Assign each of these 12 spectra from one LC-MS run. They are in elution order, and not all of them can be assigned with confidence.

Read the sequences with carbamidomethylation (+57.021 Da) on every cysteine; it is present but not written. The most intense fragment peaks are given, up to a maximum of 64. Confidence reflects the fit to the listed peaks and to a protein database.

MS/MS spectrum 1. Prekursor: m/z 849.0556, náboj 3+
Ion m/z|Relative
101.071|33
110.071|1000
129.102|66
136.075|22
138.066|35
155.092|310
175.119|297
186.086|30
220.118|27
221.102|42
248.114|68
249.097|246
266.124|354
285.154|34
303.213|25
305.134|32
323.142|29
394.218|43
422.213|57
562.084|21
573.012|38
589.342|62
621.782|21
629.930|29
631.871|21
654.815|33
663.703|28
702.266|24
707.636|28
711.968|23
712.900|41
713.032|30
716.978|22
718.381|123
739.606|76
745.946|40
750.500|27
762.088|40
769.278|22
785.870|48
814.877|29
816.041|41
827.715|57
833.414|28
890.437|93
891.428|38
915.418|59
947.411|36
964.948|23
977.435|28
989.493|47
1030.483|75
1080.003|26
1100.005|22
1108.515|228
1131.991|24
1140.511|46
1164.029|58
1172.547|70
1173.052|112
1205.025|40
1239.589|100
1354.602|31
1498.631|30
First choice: HQGVMVGM(+15.99)GQKDSYVGDEAQSKR, carrying a sodium ion in place of a proton (+21.982 Da) at an undetermined site
Confidence: more likely than not
Also possible: HQGVM(+15.99)VGMGQKDSYVGDEAQSKR plus a sodium ion in place of a proton (+21.982 Da), site not determined - less likely
Fragment annotation for the leading candidate: {"y1 +R": 175.119, "y2 +K": 303.213, "y5 +AQS": 589.342, "y6 +E": 718.381, "y7 +D": 833.414, "y8 +G": 890.437, "y9 +V": 989.493, "y11 +SY": 1239.589, "y17^2+": 947.411, "y21^2+": 1140.511, "b2 +HQ": 266.124, "b3 +G": 323.142, "b4 +V": 422.213, "y17-CH4SO^2+": 915.418, "y21-CH4SO^2+": 1108.515, "y21-NH3^2+": 1131.991, "b2-H2O": 248.114, "b2-NH3": 249.097, "b3-H2O": 305.134, "a4": 394.218, "precursor-CH4SO^3+": 827.715, "int. QG": 186.086, "int. QGV": 285.154, "imm Q": 101.071, "imm H": 110.071, "imm Y": 136.075}

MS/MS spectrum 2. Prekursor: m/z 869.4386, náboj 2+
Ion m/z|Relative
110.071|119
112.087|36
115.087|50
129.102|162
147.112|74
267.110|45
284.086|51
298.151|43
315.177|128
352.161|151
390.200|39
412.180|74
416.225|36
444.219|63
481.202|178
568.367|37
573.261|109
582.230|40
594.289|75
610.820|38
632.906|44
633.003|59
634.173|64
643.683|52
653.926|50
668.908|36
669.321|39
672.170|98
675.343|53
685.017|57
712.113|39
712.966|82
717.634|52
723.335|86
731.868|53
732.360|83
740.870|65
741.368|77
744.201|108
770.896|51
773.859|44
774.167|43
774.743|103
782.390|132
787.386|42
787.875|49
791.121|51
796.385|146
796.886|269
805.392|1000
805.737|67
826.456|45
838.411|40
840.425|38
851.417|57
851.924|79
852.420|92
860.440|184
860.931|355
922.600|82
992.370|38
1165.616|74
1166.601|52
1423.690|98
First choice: ASREEILAQAKENEK with a sodium ion in place of a proton (+21.982 Da) (unlocalised)
Confidence: about even
Fragment annotation: {"y1 +K": 147.112, "y3 +NE(+21.98)": 412.180, "y5 +KE": 669.321, "y10": 1165.616, "y12 +EE": 1423.690, "b3 +ASR": 315.177, "b4 +E": 444.219, "b5 +E": 573.261, "b14^2+": 796.385, "y1-H2O": 129.102, "b3-NH3": 298.151, "b14-H2O^2+": 787.386, "b14-NH3^2+": 787.875, "a4": 416.225, "precursor-H2O^2+": 860.440, "precursor-NH3^2+": 860.931, "imm R-NH3": 112.087, "b14^2+ isotope": 796.886}

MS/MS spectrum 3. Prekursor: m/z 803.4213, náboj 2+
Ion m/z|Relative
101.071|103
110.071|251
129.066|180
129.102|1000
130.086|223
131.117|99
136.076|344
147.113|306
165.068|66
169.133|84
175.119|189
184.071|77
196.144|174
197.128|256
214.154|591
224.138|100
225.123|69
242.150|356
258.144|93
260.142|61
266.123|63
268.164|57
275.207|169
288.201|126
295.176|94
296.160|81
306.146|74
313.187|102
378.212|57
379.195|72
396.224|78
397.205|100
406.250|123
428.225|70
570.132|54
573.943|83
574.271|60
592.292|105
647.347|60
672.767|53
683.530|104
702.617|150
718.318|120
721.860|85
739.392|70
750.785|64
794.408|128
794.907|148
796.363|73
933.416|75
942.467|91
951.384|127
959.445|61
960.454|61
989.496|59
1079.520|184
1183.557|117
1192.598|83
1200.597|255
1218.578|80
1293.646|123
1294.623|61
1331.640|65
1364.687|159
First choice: QIATLHAQVTDMKK with a sodium ion in place of a proton (+21.982 Da); the site is not settled
Confidence: highly likely
Species: Mus musculus
Fragment annotation: {"y1 +K": 147.113, "y2 +K": 275.207, "y3 +M": 406.250, "y8": 942.467, "y9 +H": 1079.520, "y10 +L": 1192.598, "y11 +T": 1293.646, "y12 +A": 1364.687, "y13^2+ +I": 739.392, "b2 +QI": 242.150, "b3 +A": 313.187, "b11": 1200.597, "b12 +M": 1331.640, "y1-H2O": 129.102, "y1-NH3": 130.086, "b2-H2O": 224.138, "b2-NH3": 225.123, "b3-H2O": 295.176, "b3-NH3": 296.160, "b4-H2O": 396.224, "b4-NH3": 397.205, "b6-NH3": 647.347, "b11-NH3": 1183.557, "b11-NH3^2+": 592.292, "b13-NH3^2+": 721.860, "a1": 101.071, "a2": 214.154, "precursor-H2O^2+": 794.408, "precursor-NH3^2+": 794.907, "int. MK": 260.142, "imm H": 110.071}

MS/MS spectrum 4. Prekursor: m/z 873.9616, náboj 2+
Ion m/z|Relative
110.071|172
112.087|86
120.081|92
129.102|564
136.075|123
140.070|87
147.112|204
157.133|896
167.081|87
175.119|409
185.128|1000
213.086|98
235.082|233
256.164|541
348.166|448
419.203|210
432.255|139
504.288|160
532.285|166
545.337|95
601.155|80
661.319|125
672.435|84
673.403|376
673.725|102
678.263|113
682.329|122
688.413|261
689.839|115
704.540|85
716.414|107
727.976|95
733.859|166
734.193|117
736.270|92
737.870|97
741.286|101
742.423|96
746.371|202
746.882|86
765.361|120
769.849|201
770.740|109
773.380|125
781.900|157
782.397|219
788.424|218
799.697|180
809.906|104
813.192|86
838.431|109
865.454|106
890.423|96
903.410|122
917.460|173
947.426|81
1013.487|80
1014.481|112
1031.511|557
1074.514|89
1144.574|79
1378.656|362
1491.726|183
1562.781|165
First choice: ALAID(-18.01)HLNEDQLREK
Confidence: highly likely
Species: Mus musculus
Fragment annotation: {"y1 +K": 147.112, "y3 +RE": 432.255, "y4 +L": 545.337, "y5 +Q": 673.403, "y6 +D": 788.424, "y7 +E": 917.460, "y8 +N": 1031.511, "y9 +L": 1144.574, "y11 +D(-18.01)H": 1378.656, "y11^2+": 689.839, "y12 +I": 1491.726, "y12^2+": 746.371, "y13 +A": 1562.781, "y13^2+": 781.900, "y14^2+ +L": 838.431, "b2 +AL": 185.128, "b3 +A": 256.164, "b7": 716.414, "b10 +NED": 1074.514, "y1-H2O": 129.102, "y8-H2O": 1013.487, "y8-NH3": 1014.481, "y12-NH3^2+": 737.870, "y13-NH3^2+": 773.380, "a2": 157.133, "a7": 688.413, "precursor-NH3^2+": 865.454, "int. D(-18.01)H": 235.082, "int. ID(-18.01)H": 348.166, "int. AID(-18.01)H": 419.203, "imm H": 110.071, "imm R-NH3": 112.087, "y13^2+ isotope": 782.397}

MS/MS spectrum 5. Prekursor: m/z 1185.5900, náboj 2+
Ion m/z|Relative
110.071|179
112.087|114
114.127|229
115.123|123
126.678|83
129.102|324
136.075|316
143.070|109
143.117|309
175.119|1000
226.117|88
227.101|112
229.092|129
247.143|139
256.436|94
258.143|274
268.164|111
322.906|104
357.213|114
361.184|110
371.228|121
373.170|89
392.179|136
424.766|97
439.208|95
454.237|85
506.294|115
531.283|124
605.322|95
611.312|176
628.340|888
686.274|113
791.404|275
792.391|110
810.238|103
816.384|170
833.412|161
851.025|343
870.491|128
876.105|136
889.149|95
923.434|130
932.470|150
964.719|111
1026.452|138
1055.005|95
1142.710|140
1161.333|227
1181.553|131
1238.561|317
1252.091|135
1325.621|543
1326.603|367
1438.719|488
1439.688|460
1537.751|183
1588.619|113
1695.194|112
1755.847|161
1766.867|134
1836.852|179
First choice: none found

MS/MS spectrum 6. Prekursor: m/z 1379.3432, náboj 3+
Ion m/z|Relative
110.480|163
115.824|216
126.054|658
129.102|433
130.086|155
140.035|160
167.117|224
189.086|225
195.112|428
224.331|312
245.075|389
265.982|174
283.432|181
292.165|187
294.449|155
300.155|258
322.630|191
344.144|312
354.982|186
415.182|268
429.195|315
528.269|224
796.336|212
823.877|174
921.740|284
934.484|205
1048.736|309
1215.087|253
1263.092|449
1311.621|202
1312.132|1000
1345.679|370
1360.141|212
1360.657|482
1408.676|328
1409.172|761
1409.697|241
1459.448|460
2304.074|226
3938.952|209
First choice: ALDEVTSSQPPPPPPPPPPTQ(+0.98)EAQETTPSLDEELSKEAK
Confidence: less likely
Also possible: ALDEVTSSQPPPPPPPPPPTQEAQ(+0.98)ETTPSLDEELSKEAK - less likely
Fragment annotation for the leading candidate: {"y12": 1345.679, "y22^2+": 1215.087, "y24^2+ +PP": 1312.132, "y25^2+ +P": 1360.657, "y26^2+ +P": 1409.172, "b3 +ALD": 300.155, "b4 +E": 429.195, "b5 +V": 528.269, "y1-H2O": 129.102, "y1-NH3": 130.086, "b2-H2O": 167.117, "int. PPP": 292.165, "int. DEV": 344.144}

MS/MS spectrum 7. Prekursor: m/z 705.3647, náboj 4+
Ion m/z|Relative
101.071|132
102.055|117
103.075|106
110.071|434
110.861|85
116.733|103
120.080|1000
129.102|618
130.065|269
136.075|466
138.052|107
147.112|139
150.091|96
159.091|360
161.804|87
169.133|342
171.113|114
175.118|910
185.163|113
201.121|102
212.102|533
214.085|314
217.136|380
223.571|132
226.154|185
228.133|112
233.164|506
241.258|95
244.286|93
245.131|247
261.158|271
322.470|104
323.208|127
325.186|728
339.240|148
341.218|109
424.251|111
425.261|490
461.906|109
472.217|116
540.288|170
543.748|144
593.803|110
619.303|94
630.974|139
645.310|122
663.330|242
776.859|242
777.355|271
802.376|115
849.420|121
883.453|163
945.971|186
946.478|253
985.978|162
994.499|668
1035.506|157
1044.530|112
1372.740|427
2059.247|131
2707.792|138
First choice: LFM(+15.99)PNLVPPKIPDGERVD(-18.01)FDDIHR
Confidence: less likely
Also possible: LFM(+15.99)PNLVPPKIPD(-18.01)GERVDFDDIHR - less likely
Fragment annotation for the leading candidate: {"y1 +R": 175.118, "y3 +IH": 425.261, "y4 +D": 540.288, "y6 +FD": 802.376, "y13^2+": 776.859, "y16^2+ +PKI": 945.971, "y17^2+ +P": 994.499, "y17^3+": 663.330, "b2 +LF": 261.158, "y17-NH3^2+": 985.978, "y18-NH3^2+": 1035.506, "a2": 233.164, "int. PPK": 323.208, "int. PNL": 325.186, "int. PKI": 339.240, "int. PNLV": 424.251, "int. M(+15.99)PNL": 472.217, "imm E": 102.055, "imm H": 110.071, "imm F": 120.080, "y13^2+ isotope": 777.355, "y16^2+ isotope": 946.478}

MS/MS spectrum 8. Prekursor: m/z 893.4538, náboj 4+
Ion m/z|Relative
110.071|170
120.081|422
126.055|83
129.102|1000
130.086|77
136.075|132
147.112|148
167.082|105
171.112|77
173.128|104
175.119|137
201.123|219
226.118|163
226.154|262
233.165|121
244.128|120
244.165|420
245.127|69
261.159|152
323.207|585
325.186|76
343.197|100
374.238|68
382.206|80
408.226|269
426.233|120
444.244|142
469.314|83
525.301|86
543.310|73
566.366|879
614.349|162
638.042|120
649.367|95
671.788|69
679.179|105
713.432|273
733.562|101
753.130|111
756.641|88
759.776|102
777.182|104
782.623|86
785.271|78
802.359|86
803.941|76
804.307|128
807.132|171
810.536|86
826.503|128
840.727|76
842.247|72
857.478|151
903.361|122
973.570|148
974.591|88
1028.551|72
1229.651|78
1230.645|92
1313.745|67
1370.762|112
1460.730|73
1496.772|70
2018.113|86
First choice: RVESKYGPPCPPCPAPEFEGGPSVFLFPPKPK picked at isotope +2
Confidence: highly likely
Fragment annotation: {"y1 +K": 147.112, "y2 +P": 244.165, "y4 +PK": 469.314, "y5 +P": 566.366, "y6 +F": 713.432, "y7 +L": 826.503, "y8 +F": 973.570, "y12": 1313.745, "y13 +G": 1370.762, "b6^2+": 382.206, "y1-H2O": 129.102, "y1-NH3": 130.086, "y2-H2O": 226.154, "b2-NH3^2+": 120.081, "int. PPK": 323.207, "int. FLF": 408.226, "int. VESK": 444.244, "imm Y": 136.075}

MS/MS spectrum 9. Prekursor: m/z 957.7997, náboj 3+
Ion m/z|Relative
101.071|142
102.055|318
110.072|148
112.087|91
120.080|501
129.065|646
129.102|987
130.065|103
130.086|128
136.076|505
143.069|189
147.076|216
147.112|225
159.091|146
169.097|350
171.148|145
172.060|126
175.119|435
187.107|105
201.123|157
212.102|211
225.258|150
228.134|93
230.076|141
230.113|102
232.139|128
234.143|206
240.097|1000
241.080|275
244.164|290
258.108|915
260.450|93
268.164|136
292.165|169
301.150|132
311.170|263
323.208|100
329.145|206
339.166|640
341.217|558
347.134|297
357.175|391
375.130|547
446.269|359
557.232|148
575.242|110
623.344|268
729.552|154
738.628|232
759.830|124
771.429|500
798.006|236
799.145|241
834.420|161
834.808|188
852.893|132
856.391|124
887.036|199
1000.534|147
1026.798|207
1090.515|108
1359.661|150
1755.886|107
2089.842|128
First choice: EQVVGGDVQGYKWM(+15.99)FETQPLDTLGR picked at isotope +2
Confidence: more likely than not
Also possible: EQVVGGDVQGYKW(+15.99)MFETQPLDTLGR picked at isotope +2 - less likely
Species: Mus musculus
Fragment annotation for the leading candidate: {"y1 +R": 175.119, "y2 +G": 232.139, "y4 +TL": 446.269, "y7 +PLD": 771.429, "y9 +TQ": 1000.534, "b2 +EQ": 258.108, "b3 +V": 357.175, "b2-H2O": 240.097, "b2-NH3": 241.080, "b3-H2O": 339.166, "a1": 102.055, "a2": 230.113, "int. GGD": 230.076, "int. VGGD": 329.145, "imm Q": 101.071, "imm R-NH3": 112.087, "imm F": 120.080, "imm Y": 136.076, "imm W": 159.091}

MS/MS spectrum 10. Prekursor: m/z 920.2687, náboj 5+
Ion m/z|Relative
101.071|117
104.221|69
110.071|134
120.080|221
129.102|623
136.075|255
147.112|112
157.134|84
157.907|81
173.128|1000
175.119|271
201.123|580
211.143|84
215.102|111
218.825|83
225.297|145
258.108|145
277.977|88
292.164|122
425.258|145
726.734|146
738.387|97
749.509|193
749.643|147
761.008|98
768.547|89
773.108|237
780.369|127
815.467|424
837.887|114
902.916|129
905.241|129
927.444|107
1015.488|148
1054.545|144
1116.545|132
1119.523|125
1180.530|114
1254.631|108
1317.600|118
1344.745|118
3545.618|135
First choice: SIVDYKPSLDLLEQQHQLIQEALIFDNKHTNYTM(+15.99)EHIR picked at isotope +1
Confidence: about even
Fragment annotation: {"y1 +R": 175.119, "y3 +HI": 425.258, "y9": 1180.530, "y10 +H": 1317.600, "y12^2+ +NK": 780.369, "y13^2+ +D": 837.887, "b2 +SI": 201.123, "b12": 1344.745, "b18^2+": 1054.545, "y6-CH4SO": 738.387, "y9-CH4SO": 1116.545, "y14-NH3^2+": 902.916, "y16-H2O^2+": 1015.488, "a2": 173.128, "int. VD": 215.102, "int. EQ": 258.108, "int. YK": 292.164, "imm Q": 101.071, "imm H": 110.071, "imm F": 120.080, "imm Y": 136.075}

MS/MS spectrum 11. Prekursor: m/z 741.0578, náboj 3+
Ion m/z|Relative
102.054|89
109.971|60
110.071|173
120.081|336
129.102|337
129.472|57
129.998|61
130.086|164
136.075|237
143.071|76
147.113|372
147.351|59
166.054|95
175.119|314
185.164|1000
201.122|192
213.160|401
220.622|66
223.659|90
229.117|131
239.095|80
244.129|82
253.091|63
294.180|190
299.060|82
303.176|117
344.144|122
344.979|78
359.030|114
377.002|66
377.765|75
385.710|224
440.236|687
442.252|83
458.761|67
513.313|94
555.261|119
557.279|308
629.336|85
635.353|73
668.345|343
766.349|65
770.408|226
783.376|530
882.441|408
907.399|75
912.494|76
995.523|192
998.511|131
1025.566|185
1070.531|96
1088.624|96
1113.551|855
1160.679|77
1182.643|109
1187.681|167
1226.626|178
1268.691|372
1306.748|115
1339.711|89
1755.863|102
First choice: TR(+14.02)LQQELDDLLVDLDHQR
Confidence: more likely than not
Fragment annotation: {"y1 +R": 175.119, "y2 +Q": 303.176, "y3 +H": 440.236, "y3^2+": 220.622, "y4 +D": 555.261, "y5 +L": 668.345, "y6 +D": 783.376, "y7 +V": 882.441, "y8 +L": 995.523, "b4": 513.313, "b6 +QE": 770.408, "b6^2+": 385.710, "b7^2+ +L": 442.252, "b9 +DD": 1113.551, "b9^2+": 557.279, "b10 +L": 1226.626, "b11 +L": 1339.711, "y6-NH3": 766.349, "int. LV-CO": 185.164, "int. LD-CO": 201.122, "int. LV": 213.160, "int. LD": 229.117, "int. DH": 253.091, "int. LDD": 344.144, "imm E": 102.054, "imm H": 110.071}

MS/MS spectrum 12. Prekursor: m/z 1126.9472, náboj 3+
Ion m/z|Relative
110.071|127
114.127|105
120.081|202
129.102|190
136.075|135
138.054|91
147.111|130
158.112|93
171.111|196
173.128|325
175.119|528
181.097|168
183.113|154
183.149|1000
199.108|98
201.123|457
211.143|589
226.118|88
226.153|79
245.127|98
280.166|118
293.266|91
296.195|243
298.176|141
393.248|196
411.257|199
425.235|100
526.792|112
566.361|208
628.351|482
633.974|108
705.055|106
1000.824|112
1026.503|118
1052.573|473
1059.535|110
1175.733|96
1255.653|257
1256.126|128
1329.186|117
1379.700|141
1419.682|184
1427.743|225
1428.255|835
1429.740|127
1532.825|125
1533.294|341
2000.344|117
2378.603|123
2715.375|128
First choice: ISLPLPTFSSLNLRETN(+0.98)LESLPLVDTHSKR
Confidence: about even
Also possible: ISLPLPTFSSLN(+0.98)LRETNLESLPLVDTHSKR - less likely
Fragment annotation for the leading candidate: {"y1 +R": 175.119, "y5": 628.351, "y9": 1052.573, "y9^2+": 526.792, "y22^2+": 1255.653, "y23^2+ +F": 1329.186, "y24^2+ +T": 1379.700, "y25^2+ +P": 1428.255, "y27^2+ +PL": 1533.294, "b2 +IS": 201.123, "b4 +LP": 411.257, "b2-H2O": 183.113, "b3-H2O": 296.195, "b4-H2O": 393.248, "a2": 173.128, "int. PT-CO": 171.111, "int. PT-H2O": 181.097, "int. LP-CO": 183.149, "int. PT": 199.108, "int. LP": 211.143, "int. SLP-H2O": 280.166, "int. SLP": 298.176, "int. PLVD": 425.235, "imm H": 110.071, "imm F": 120.081}

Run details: The sample material stems from Mus musculus. Lysates immunoprecipitated with anti-NLRC5 or rabbit IgG on protein A/G magnetic beads, SDS-PAGE, digestion; nanoLC C18 60 min gradient on Easy nLC 1200, data-dependent acquisition on Q Exactive HF. For digestion, trypsin was used. These are HCD spectra acquired on Q Exactive HF.